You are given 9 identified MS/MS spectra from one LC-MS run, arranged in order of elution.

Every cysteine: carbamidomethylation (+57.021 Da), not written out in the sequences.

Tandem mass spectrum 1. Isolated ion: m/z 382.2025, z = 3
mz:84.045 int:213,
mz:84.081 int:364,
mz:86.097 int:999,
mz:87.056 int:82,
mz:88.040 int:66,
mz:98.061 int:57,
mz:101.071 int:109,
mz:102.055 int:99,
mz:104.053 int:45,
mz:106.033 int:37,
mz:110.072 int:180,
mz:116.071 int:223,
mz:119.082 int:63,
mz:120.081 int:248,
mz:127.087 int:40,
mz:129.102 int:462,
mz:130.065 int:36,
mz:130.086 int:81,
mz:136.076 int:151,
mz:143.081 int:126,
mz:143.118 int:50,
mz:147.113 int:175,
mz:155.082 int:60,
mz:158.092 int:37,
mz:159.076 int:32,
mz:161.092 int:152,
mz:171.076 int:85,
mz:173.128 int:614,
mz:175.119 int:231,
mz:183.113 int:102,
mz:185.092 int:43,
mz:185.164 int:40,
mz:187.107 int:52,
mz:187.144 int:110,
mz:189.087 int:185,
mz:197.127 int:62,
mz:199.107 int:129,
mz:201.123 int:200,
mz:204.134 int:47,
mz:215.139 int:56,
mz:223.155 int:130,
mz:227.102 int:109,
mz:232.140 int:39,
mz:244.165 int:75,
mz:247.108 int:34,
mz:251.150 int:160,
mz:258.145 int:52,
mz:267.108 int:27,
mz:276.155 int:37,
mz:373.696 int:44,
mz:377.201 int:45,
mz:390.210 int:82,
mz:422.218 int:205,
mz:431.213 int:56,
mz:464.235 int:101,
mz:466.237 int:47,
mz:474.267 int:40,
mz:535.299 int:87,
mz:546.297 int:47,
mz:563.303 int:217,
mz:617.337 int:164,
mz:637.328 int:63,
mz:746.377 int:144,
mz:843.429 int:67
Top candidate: STLPEANKER 0.99
Molecular formula: C47H81N15O18 | Bonds covered: 6 of 9 | Protein match: Alpha-actinin-4 isoform X2 (actn4, A0A8M9QL95)
Ions assigned: 84.045 -> imm(E-H2O), 84.081 -> imm(K-NH3), 86.097 -> imm(L/I), 87.056 -> imm(N), 102.055 -> imm(E), 158.092 -> y1-NH3, 161.092 -> a2, 171.076 -> b2-H2O, 175.119 -> y1, 189.087 -> b2, 373.696 -> y6^2, 422.218 -> y7^2, 546.297 -> y4, 617.337 -> y5, 746.377 -> y6, 843.429 -> y7

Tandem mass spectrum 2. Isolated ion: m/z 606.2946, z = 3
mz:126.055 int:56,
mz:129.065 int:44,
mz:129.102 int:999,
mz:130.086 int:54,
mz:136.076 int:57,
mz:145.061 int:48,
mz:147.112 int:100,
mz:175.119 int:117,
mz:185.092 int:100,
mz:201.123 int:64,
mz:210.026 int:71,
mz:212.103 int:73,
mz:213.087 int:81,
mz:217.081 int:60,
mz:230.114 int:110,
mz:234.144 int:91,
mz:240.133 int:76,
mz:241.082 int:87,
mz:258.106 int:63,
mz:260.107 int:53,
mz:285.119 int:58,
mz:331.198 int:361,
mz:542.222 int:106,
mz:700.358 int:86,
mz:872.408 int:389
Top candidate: QESGSAGSIKPSGGQDPSK 0.90
Molecular formula: C73H121N23O31 | Bonds covered: 5 of 18 | Protein match: Pcp4a (pcp4a, Q45NF8)
Ions assigned: 129.102 -> y1-H2O, 130.086 -> y1-NH3, 147.112 -> y1, 230.114 -> a2, 234.144 -> y2, 241.082 -> b2-NH3, 258.106 -> b2, 331.198 -> y3, 542.222 -> b6-H2O, 872.408 -> y9

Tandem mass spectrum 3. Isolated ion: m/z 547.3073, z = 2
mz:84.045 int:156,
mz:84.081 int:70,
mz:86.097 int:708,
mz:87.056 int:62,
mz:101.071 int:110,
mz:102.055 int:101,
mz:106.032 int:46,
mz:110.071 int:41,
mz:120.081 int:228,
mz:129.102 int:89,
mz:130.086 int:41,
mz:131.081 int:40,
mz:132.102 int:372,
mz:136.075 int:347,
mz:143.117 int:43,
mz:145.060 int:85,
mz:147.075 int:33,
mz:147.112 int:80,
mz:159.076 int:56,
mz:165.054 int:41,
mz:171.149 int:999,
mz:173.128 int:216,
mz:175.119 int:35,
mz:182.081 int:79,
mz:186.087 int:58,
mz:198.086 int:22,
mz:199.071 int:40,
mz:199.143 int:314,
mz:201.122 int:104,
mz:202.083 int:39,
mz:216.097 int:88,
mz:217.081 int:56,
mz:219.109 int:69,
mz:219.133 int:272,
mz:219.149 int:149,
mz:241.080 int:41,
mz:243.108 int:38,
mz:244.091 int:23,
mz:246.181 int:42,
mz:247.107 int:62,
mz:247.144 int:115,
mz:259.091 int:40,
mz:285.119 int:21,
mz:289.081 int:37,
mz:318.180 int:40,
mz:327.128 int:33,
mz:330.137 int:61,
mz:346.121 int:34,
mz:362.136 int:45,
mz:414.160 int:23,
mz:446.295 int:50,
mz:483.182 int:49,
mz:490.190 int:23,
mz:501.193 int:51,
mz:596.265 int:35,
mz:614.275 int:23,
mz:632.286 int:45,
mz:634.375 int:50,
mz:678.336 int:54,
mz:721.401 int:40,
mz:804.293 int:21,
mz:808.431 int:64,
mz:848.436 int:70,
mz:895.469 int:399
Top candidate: VVSSSSTSLVK 0.99
Molecular formula: C46H84N12O18 | Bonds covered: 7 of 10 | Protein match: Si:dkeyp-113d7.4 protein (krt1-19e, Q1JQ08)
Ions assigned: 84.081 -> imm(K-NH3), 86.097 -> imm(L/I), 129.102 -> y1-H2O, 130.086 -> y1-NH3, 147.112 -> y1, 171.149 -> a2, 173.128 -> internal SL-CO, 199.143 -> b2, 201.122 -> internal SL, 246.181 -> y2, 446.295 -> y4, 634.375 -> y6, 721.401 -> y7, 808.431 -> y8, 848.436 -> b9, 895.469 -> y9

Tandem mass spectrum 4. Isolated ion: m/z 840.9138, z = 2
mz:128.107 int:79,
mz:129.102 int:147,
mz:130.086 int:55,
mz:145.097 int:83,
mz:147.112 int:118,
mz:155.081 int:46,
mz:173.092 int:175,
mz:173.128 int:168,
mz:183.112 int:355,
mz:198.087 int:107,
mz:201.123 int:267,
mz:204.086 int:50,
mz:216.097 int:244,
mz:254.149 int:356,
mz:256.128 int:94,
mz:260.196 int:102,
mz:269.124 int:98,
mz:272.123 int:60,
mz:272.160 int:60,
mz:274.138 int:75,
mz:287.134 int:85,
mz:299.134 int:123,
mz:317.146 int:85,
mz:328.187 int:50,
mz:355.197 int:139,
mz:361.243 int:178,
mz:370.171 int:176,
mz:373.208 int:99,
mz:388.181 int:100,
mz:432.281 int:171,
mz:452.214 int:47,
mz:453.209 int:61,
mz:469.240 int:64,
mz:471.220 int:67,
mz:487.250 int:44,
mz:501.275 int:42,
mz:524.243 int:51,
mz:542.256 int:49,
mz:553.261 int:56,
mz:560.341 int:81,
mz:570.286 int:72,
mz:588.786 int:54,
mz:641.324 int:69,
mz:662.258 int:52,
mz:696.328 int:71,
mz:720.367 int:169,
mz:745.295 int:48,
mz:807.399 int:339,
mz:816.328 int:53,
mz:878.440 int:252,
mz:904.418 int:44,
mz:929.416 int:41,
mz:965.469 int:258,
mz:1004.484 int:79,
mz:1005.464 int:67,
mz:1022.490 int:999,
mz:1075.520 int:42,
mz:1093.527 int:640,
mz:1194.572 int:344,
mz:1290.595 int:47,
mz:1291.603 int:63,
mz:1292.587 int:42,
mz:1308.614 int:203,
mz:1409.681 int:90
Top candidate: VTATNTAGSASCQATLK 0.99
Molecular formula: C67H117N21O27S | Bonds covered: 15 of 16
Ions assigned: 129.102 -> y1-H2O, 130.086 -> y1-NH3, 145.097 -> internal TA-CO, 147.112 -> y1, 155.081 -> internal TA-H2O, 173.092 -> internal TA, 173.128 -> a2, 183.112 -> b2-H2O, 198.087 -> internal TN-H2O, 201.123 -> b2, 216.097 -> internal TN, 254.149 -> b3-H2O, 256.128 -> internal TAT-H2O, 260.196 -> y2, 269.124 -> internal ATN-H2O, 272.160 -> b3, 274.138 -> internal TAT, 287.134 -> internal ATN, 299.134 -> internal TNT-H2O, 317.146 -> internal TNT, 355.197 -> b4-H2O, 361.243 -> y3, 373.208 -> b4, 388.181 -> internal TATN, 432.281 -> y4, 469.240 -> b5-H2O, 487.250 -> b5, 560.341 -> y5, 570.286 -> b6-H2O, 588.786 -> y12-H2O^2, 641.324 -> b7-H2O, 696.328 -> y14-H2O^2, 720.367 -> y6, 807.399 -> y7, 878.440 -> y8, 965.469 -> y9, 1004.484 -> y10-H2O, 1005.464 -> y10-NH3, 1022.490 -> y10, 1075.520 -> y11-H2O, 1093.527 -> y11, 1194.572 -> y12, 1290.595 -> y13-H2O, 1291.603 -> y13-H2O+i, 1308.614 -> y13

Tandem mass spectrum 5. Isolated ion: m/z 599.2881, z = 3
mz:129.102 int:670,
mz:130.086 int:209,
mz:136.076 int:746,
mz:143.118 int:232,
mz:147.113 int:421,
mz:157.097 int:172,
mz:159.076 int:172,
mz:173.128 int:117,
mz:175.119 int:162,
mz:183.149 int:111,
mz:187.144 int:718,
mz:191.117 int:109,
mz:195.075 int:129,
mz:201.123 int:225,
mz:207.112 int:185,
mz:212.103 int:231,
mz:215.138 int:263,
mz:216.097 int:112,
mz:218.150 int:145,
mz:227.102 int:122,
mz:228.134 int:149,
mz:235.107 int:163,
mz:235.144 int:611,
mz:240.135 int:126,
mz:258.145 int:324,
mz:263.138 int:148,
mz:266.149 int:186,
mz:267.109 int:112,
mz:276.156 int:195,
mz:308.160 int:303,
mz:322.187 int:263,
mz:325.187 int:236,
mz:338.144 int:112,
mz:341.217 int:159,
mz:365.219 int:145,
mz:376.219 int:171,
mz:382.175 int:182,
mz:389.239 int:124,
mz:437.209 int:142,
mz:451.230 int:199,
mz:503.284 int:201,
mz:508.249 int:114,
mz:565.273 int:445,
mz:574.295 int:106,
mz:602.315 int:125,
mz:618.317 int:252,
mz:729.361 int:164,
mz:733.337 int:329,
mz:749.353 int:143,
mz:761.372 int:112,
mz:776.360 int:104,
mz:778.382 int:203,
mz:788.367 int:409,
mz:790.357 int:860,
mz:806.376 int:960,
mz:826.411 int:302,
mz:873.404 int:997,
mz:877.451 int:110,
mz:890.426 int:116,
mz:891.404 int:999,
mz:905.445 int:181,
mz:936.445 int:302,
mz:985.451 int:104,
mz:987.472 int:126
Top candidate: IAHEGGPSGVTGDDNLEK 0.99
Molecular formula: C74H118N22O30 | Bonds covered: 14 of 17 | Protein match: Titin isoform X1 (ttn.1, A0AC58GHJ4)
Ions assigned: 129.102 -> y1-H2O, 130.086 -> y1-NH3, 147.113 -> y1, 157.097 -> internal GV, 159.076 -> internal TG, 173.128 -> internal VT-CO, 201.123 -> internal VT, 212.103 -> internal GGP, 228.134 -> internal NL, 258.145 -> y2-H2O, 267.109 -> internal HE, 276.156 -> y2, 322.187 -> b3, 338.144 -> internal AHE, 389.239 -> y3, 451.230 -> b4, 503.284 -> y4, 508.249 -> b5, 565.273 -> b6, 618.317 -> y5, 733.337 -> y6, 749.353 -> b8, 778.382 -> a9, 788.367 -> b9-H2O, 790.357 -> y7, 806.376 -> b9, 873.404 -> y8-H2O, 877.451 -> a10, 891.404 -> y8, 905.445 -> b10

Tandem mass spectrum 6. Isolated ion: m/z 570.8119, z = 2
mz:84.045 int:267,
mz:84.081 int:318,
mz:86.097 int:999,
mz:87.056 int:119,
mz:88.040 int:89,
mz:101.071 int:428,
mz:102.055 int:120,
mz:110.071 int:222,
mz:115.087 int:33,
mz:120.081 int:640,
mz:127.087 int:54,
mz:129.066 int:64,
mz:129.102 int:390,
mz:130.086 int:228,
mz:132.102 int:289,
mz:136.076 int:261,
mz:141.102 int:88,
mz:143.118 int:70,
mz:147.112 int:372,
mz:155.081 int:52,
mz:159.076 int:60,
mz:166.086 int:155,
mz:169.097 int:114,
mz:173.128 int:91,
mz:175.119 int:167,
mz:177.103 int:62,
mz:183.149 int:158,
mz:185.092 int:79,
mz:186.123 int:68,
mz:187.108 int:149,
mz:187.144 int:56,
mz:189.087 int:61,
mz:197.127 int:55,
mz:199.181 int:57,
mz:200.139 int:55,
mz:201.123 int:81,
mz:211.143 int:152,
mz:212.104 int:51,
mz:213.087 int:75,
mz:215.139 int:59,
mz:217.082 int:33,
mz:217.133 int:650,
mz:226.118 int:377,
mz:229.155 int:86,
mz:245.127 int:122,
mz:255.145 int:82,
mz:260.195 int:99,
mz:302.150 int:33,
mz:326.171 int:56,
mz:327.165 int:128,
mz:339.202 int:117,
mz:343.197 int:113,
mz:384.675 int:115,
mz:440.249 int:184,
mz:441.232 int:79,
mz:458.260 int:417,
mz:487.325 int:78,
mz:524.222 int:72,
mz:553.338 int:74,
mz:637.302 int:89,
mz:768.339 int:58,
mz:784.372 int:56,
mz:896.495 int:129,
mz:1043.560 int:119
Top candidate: PFGNTHNLLK 0.99
Molecular formula: C52H81N15O14 | Bonds covered: 7 of 9 | Protein match: creatine kinase (ckbb, Q8AY63)
Ions assigned: 84.081 -> imm(K-NH3), 86.097 -> imm(L/I), 87.056 -> imm(N), 110.071 -> imm(H), 120.081 -> imm(F), 129.102 -> y1-H2O, 130.086 -> y1-NH3, 147.112 -> y1, 217.133 -> a2, 245.127 -> b2, 260.195 -> y2, 302.150 -> b3, 384.675 -> b7^2, 487.325 -> y4, 768.339 -> b7, 896.495 -> y8, 1043.560 -> y9

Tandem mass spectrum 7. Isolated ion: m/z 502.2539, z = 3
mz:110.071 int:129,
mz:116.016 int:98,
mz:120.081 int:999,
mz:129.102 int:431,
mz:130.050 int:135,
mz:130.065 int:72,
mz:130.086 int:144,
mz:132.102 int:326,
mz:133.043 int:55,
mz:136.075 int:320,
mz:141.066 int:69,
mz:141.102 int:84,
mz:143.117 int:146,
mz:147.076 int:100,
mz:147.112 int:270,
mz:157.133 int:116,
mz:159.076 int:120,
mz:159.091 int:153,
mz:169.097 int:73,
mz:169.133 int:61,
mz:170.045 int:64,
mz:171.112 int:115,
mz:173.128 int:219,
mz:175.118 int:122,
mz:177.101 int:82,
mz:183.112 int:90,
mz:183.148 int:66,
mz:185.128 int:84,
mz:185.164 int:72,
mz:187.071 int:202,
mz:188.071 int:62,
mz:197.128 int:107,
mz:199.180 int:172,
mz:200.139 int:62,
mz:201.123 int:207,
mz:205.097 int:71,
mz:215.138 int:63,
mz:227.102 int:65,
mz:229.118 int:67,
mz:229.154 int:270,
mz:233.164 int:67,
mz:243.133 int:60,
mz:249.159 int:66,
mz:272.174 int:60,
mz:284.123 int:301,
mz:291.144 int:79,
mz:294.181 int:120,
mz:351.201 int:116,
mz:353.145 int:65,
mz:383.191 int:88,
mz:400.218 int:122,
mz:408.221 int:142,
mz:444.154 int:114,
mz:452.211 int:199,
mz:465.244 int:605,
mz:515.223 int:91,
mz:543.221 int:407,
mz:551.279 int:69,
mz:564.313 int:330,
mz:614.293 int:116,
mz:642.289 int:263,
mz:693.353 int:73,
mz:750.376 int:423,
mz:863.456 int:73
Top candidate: VPADCVLGEVGGGFK 0.99
Molecular formula: C66H105N17O21S | Bonds covered: 12 of 14 | Protein match: Very long-chain specific acyl-CoA dehydrogenase, mitochondrial (acadvl, A0AB32TU96)
Ions assigned: 120.081 -> imm(F), 129.102 -> y1-H2O, 130.086 -> y1-NH3, 133.043 -> imm(C(cam)), 141.102 -> internal PA-CO, 143.117 -> internal LG-CO, 147.112 -> y1, 159.076 -> internal AD-CO, 169.097 -> internal PA, 169.133 -> a2, 171.112 -> internal LG, 177.101 -> internal GF-CO, 187.071 -> internal AD, 197.128 -> b2, 201.123 -> internal EV-CO, 205.097 -> internal GF, 229.118 -> internal EV, 284.123 -> internal PAD, 294.181 -> y2, 351.201 -> y3, 383.191 -> b4, 408.221 -> y4, 444.154 -> internal PADC, 465.244 -> y5, 515.223 -> a5, 543.221 -> b5, 564.313 -> y6, 614.293 -> a6, 642.289 -> b6, 693.353 -> y7, 750.376 -> y8, 863.456 -> y9

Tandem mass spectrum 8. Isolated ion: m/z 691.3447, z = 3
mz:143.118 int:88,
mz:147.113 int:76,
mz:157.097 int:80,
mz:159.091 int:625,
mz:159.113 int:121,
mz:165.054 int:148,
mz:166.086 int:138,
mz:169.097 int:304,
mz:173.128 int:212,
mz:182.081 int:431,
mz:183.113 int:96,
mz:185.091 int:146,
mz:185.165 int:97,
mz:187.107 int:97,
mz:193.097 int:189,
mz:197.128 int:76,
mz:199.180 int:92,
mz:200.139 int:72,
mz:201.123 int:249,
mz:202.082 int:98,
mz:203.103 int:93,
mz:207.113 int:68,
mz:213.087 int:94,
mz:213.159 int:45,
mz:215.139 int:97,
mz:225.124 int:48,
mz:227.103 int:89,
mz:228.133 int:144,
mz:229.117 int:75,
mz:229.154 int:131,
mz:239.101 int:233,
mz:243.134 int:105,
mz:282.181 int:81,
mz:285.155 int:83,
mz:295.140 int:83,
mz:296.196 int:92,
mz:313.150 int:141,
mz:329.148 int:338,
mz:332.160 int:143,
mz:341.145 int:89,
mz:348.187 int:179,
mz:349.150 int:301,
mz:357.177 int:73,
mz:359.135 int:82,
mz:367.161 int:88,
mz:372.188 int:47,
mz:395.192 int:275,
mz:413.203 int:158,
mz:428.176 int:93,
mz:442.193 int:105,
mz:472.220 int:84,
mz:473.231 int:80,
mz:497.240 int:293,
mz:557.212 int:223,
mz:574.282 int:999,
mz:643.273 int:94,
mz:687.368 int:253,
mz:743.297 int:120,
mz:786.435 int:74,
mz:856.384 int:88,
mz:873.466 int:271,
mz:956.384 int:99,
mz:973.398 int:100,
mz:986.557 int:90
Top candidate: ETPSQEDWLISVLPENSK 0.90
Molecular formula: C91H142N22O33 | Bonds covered: 8 of 17 | Protein match: Xaa-Pro aminopeptidase 1 (xpnpep1, A0A286Y8E9)
Ions assigned: 147.113 -> y1, 159.091 -> imm(W), 166.086 -> y3-NH3^2, 203.103 -> a2, 213.087 -> b2-H2O, 295.140 -> internal PSQ-H2O, 313.150 -> internal PSQ, 341.145 -> internal PEN, 348.187 -> y3, 428.176 -> internal PENS, 442.193 -> internal PSQE, 574.282 -> y5, 687.368 -> y6, 743.297 -> internal PSQEDW, 786.435 -> y7, 873.466 -> y8, 973.398 -> b8, 986.557 -> y9

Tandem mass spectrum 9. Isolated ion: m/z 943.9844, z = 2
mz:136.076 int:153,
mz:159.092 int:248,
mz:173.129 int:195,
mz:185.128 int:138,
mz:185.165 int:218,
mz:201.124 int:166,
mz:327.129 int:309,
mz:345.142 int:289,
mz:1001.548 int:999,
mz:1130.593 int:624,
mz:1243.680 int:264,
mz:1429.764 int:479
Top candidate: ADGTIWLEPEVLFSGPR 0.90
Molecular formula: C87H131N21O26 | Bonds covered: 5 of 16 | Protein match: Retinoid isomerohydrolase (rpe65a, Q6PBW5)
Ions assigned: 159.092 -> imm(W), 327.129 -> b4-H2O, 345.142 -> b4, 1001.548 -> y9, 1130.593 -> y10, 1243.680 -> y11, 1429.764 -> y12

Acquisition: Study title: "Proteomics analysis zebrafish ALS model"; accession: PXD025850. The sample was prepared from Danio rerio. Recorded for this sample: material: whole larvae; time: 6 days post fertilization. Proteolytic enzyme: trypsin. MS used: Q Exactive.